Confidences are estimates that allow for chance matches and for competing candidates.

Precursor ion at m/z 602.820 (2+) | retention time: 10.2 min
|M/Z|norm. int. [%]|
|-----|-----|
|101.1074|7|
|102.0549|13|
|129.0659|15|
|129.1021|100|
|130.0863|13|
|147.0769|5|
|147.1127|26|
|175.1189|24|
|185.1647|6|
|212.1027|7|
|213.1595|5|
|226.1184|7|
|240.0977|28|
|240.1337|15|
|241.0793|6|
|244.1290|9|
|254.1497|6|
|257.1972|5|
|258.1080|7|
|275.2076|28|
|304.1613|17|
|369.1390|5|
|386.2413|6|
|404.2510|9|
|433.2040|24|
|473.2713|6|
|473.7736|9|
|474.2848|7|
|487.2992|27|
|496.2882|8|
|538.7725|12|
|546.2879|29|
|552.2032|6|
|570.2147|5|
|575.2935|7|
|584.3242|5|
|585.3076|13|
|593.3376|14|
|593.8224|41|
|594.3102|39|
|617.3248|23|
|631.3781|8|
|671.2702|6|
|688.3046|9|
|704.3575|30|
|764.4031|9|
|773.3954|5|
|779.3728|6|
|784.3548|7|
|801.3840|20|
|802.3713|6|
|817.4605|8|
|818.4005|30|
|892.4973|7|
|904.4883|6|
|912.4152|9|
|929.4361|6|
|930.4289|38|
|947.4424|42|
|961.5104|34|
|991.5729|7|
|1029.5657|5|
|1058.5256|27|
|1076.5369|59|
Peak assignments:
y1: 147.1127
y2: 275.2076
y3: 404.2510
y5: 631.3781
y6: 817.4605
y7: 904.4883
y8: 961.5104
y9: 1076.5369
y9^2: 538.7725
b2: 244.1290
b6: 688.3046
b7: 801.3840
b8: 930.4289
b9: 1058.5256
y1-H2O: 129.1021
y1-NH3: 130.0863
y2-H2O: 257.1972
y3-H2O: 386.2413
b2-H2O: 226.1184
b7-NH3: 784.3548
b8-H2O: 912.4152
a1: 101.1074
a7: 773.3954
precursor-NH3^2: 594.3102
imm. E: 102.0549
Peptide call: KDGSWNIEKK (99%)
Modified residues: none | Molecular formula: C53H85N15O17 | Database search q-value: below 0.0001 | Organism: Akkermansia muciniphila | Measured neutral mass: 1203.625 Da | Order taken from the database: none
Probably mixed in: EQENSALEER, 2+, precursor 602.78. Ions: y1 175.1189, b2 258.1080, y2 304.1613, y3 433.2040, y4 546.2879, y5 617.3248, y6 704.3575, y7 818.4005, y8 947.4424

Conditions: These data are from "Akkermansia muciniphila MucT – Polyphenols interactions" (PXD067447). The sample was sourced from Akkermansia muciniphila ATCC BAA-835. Recorded for this sample: strain: MucT (ATCC BAA-835); material: cells; medium: basal medium; treatment: vehicle control; time: 12 h. The proteins had been digested by trypsin. Run on Orbitrap Exploris 480, fragmented with HCD.